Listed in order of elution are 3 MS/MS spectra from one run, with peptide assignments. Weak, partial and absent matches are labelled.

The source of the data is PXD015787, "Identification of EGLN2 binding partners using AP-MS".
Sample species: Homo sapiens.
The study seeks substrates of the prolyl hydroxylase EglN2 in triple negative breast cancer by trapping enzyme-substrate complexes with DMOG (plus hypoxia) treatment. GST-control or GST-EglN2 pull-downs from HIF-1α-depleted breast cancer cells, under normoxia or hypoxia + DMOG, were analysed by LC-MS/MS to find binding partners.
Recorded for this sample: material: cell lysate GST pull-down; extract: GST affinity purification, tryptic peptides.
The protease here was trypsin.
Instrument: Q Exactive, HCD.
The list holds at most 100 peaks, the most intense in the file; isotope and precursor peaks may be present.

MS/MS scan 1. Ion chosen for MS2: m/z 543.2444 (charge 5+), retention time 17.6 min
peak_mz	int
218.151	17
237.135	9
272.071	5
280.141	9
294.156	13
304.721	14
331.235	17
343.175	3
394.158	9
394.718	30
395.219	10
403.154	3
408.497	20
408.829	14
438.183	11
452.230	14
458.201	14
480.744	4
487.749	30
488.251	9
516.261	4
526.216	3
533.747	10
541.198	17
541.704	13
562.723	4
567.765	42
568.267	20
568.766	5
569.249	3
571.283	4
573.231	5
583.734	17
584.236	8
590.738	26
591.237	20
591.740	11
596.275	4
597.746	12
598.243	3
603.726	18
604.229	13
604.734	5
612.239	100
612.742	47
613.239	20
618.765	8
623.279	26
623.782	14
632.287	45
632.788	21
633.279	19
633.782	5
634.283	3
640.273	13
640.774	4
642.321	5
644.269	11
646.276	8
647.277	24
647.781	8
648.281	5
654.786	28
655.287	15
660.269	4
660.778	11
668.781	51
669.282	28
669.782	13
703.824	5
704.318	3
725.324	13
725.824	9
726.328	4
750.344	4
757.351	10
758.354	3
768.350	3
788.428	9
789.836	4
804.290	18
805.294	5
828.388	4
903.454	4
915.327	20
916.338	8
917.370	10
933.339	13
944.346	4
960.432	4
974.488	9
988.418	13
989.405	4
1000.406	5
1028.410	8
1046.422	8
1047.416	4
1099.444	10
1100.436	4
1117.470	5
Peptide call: VHK[+100.0160]EC[+57.0215]C[+57.0215]HGDLLEC[+57.0215]ADDRADLAK (confidence 85%)
Modified residues: succinylation on K3, carbamidomethylation on C5, carbamidomethylation on C6 and carbamidomethylation on C13
Assigned peaks:
y2 218.151
b2 237.135
y3 331.235
internal DRA 343.175
y7^2 394.718
y7^2 iso1 395.219
b9^3 408.497
b9^3 iso1 408.829
y8^2 452.230
internal ADDR 458.201
y9^2 487.749
y9^2 iso1 488.251
b7^2 526.216
y10^2 567.765
y10^2 iso1 568.267
y10^2 iso2 568.766
b9-NH3^2 603.726
b9-NH3^2 iso1 604.229
b9-NH3^2 iso2 604.734
b9^2 612.239
b9^2 iso1 612.742
b9^2 iso2 613.239
y11-H2O^2 623.279
y11-H2O^2 iso1 623.782
y11^2 632.287
y11^2 iso1 632.788
b10-NH3^2 660.269
b10^2 668.781
b10^2 iso1 669.282
b10^2 iso2 669.782
b11^2 725.324
b11^2 iso1 725.824
b11^2 iso2 726.328
y7 788.428
b12^2 789.836
y8 903.454
y9 974.488

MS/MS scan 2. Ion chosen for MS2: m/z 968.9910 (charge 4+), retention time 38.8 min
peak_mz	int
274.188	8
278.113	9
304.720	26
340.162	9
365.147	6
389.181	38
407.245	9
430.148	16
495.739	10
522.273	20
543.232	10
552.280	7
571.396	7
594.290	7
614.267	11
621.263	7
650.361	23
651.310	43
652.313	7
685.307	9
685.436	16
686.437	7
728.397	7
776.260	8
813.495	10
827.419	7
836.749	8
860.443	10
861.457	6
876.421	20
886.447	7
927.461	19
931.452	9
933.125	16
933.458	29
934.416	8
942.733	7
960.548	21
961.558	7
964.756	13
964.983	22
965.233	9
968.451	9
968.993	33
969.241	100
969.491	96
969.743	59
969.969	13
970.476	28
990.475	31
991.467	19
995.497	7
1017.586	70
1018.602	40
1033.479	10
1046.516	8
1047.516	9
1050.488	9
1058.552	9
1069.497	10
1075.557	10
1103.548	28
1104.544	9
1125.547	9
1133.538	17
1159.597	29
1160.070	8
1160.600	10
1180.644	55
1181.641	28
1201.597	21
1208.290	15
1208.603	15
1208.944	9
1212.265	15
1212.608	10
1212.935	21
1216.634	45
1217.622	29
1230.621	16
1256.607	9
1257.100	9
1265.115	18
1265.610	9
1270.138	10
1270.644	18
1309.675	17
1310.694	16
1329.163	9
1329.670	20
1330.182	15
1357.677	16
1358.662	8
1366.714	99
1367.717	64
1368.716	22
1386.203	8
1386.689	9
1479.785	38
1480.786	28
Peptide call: none found

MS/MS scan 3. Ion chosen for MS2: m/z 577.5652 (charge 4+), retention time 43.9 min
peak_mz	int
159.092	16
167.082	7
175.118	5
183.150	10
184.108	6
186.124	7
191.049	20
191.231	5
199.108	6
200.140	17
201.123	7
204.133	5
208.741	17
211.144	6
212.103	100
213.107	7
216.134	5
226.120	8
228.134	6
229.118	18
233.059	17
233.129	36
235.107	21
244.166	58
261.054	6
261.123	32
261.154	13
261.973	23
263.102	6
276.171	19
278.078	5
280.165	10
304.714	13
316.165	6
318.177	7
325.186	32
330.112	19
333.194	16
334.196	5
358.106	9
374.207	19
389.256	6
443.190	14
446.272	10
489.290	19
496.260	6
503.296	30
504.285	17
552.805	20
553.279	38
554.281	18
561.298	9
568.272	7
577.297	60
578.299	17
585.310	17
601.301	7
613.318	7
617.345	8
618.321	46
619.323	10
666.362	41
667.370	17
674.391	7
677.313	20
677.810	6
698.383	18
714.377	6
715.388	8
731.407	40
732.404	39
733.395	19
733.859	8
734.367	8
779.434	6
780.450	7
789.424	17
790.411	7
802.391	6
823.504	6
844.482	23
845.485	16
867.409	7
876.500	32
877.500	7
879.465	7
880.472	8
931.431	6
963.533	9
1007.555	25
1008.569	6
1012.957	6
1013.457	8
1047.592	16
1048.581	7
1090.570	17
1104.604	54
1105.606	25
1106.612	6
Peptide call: FKLDLDFPNLPYLLDGK[+57.0215]NK (confidence 45%); alternatively FKLDLDFPNLPYLLDGKNK[+57.0215] (confidence 25%)
Assigned peaks, taking the likeliest candidate:
b3-H2O^2 186.124
y2 261.154
b2 276.171
internal PNL 325.186
internal LPY 374.207
b3 389.256
y3 446.272
y4 503.296
b4 504.285
y9^2 552.805
y5-NH3 601.301
y5 618.321
y5 iso1 619.323
y11^2 666.362
b6-H2O 714.377
y6 731.407
y13-H2O^2 779.434
y7 844.482
y7 iso1 845.485
b7 879.465
b7 iso1 880.472
y8 1007.555
b9 1090.570
y9 1104.604
y9 iso1 1105.606
y9 iso2 1106.612